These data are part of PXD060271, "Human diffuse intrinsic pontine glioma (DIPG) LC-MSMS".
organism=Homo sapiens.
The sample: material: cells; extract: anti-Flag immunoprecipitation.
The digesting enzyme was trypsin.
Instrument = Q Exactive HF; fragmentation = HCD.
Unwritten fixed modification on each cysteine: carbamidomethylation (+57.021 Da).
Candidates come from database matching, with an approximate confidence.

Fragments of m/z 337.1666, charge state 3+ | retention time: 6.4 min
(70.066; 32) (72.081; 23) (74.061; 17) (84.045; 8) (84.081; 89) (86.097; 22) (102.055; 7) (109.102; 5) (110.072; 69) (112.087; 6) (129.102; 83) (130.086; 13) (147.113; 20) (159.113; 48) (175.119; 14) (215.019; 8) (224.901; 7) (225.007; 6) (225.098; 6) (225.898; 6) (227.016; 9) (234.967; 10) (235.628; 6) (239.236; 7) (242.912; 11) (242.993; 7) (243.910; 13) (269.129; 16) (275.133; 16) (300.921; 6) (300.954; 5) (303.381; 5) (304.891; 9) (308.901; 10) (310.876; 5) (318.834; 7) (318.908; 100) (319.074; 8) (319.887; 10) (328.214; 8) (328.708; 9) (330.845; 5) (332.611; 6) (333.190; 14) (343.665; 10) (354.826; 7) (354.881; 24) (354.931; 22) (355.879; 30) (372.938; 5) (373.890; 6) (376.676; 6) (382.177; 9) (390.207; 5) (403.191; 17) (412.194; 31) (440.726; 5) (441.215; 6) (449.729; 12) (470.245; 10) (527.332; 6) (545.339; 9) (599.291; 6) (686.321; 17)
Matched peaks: 175.119 -> y1 +R, 333.190 -> y3 +SA, 470.245 -> y4 +H, 235.628 -> y4++, 599.291 -> y5 +E, 686.321 -> y6 +S, 343.665 -> y6++, 412.194 -> y7++ +H, 275.133 -> y7+++, 403.191 -> y7-H2O++, 159.113 -> a2, 72.081 -> imm V, 84.045 -> imm E-H2O, 102.055 -> imm E, 110.072 -> imm H, 112.087 -> imm R-NH3
Assignment: SVHSEHSAR, 99%
Modifications: none | Intensity explained: 29% | Bond coverage: 6 of 8 | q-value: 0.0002 | Residues whose order the peaks leave open: S1-V2, S7-A8